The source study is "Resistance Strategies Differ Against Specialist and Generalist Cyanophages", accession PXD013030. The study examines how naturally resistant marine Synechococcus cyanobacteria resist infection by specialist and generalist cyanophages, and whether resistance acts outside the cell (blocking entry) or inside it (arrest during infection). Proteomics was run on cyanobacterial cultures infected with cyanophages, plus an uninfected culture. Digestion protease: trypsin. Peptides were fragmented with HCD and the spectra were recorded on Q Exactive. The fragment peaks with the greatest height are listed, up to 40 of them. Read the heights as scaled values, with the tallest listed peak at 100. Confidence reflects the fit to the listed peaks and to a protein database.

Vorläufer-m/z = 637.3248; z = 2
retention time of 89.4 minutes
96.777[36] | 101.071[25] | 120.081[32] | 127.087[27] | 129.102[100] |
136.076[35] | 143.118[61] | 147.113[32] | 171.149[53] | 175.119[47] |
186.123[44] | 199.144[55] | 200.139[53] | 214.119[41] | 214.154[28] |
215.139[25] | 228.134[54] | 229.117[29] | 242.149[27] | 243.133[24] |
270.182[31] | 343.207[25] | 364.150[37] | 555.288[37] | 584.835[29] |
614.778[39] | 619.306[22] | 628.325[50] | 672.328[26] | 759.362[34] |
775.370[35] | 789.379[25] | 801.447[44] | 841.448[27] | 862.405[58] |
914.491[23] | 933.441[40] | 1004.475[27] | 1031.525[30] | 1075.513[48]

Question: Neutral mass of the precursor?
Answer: The value is 1272.635 Da, the product of (m/z − 1.00728) and 2.

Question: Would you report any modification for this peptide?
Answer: No, there is none to report.

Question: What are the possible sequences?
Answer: VVAAASGYPDAPR
Estimated confidence: 90%
Also possible: none

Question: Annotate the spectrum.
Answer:
y8 862.405
b2 199.144
a2 171.149
precursor-H2O^2 628.325
y11 1075.513
y1 175.119
int AAA 214.119
y9 933.441
y5 555.288
Imm-Y 136.076
y7 775.370
b3 270.182
int VAA 242.149
y10 1004.475
y3 343.207

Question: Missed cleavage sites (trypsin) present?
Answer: Missed cleavages: none.

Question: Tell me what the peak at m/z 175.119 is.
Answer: The annotation at m/z 175.119 is y1, which stands for the last residue (R), charge 1+.